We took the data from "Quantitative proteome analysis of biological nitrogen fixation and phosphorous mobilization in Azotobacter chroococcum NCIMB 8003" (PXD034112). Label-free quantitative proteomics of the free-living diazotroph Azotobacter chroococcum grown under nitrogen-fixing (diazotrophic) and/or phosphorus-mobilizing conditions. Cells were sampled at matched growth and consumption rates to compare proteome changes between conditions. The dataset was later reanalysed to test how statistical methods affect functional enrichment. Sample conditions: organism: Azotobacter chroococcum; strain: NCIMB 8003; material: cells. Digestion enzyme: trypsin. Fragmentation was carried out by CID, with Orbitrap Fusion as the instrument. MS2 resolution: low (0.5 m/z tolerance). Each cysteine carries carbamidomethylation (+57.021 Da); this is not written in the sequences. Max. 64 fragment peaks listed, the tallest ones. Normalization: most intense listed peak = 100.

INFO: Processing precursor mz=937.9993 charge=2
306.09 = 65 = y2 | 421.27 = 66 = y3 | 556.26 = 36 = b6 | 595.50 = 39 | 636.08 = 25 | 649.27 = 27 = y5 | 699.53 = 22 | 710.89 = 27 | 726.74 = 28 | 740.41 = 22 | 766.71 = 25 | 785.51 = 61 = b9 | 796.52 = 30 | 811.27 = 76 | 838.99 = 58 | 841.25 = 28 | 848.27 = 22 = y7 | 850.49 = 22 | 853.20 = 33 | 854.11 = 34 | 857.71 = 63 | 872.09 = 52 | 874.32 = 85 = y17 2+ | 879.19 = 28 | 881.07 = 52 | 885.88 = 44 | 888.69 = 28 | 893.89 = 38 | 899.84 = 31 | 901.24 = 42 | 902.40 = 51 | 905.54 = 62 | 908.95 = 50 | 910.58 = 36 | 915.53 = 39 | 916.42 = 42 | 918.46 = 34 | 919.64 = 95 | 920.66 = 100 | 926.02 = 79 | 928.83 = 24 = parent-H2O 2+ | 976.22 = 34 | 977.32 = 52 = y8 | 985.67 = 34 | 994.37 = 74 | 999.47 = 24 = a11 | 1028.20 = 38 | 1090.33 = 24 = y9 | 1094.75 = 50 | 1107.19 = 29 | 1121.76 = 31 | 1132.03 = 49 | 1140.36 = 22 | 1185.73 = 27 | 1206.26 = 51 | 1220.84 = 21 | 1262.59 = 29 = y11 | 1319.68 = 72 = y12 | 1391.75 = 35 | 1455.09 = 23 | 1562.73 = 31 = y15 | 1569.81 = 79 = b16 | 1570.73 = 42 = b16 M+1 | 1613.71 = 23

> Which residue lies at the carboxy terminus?
Arginine (R).

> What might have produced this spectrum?
KALTAAGGDIEKAIDDMR 99%

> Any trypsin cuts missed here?
missed=2; after K1 and K12.